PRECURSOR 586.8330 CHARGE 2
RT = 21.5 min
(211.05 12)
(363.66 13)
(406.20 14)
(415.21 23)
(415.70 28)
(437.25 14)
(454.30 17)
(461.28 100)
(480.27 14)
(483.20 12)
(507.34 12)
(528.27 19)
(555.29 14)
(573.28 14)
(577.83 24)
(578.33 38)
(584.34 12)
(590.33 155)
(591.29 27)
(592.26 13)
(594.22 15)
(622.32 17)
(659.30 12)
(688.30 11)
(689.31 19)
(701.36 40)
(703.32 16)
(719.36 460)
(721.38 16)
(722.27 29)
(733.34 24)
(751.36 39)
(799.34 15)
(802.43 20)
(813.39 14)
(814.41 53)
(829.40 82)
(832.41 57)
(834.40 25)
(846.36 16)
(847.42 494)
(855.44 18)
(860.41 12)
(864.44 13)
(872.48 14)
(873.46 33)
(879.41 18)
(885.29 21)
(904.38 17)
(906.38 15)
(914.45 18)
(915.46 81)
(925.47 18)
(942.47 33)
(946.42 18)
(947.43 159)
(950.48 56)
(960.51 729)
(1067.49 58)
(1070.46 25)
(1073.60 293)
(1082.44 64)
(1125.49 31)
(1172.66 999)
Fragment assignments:
415.21  y7-H2O²⁺
415.70  y7-NH3²⁺
454.30  b4
461.28  y4
577.83  parent-H2O²⁺
578.33  parent-NH3²⁺
590.33  y5
701.36  y6-H2O
719.36  y6
829.40  y7-H2O
847.42  y7
960.51  y8
1073.60  y9
1172.66  parent
Putative peptide: VLLQEEGTRK
Confidence: 0.99
Also possible: nothing close
Modified residues: none; Theoretical neutral mass: 1171.6561 Da; Intensity explained: 73%; Cleavages seen: 6 of 9; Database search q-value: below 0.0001; Protein: Desmoplakin (DSP, P15924); Protein's organism: Homo sapiens

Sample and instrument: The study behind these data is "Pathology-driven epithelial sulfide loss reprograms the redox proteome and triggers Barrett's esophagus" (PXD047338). Sample from Homo sapiens. Experimental condition: material: esophageal biopsy. The enzyme used for digestion was trypsin. Analysis was carried out on timsTOF Pro 2.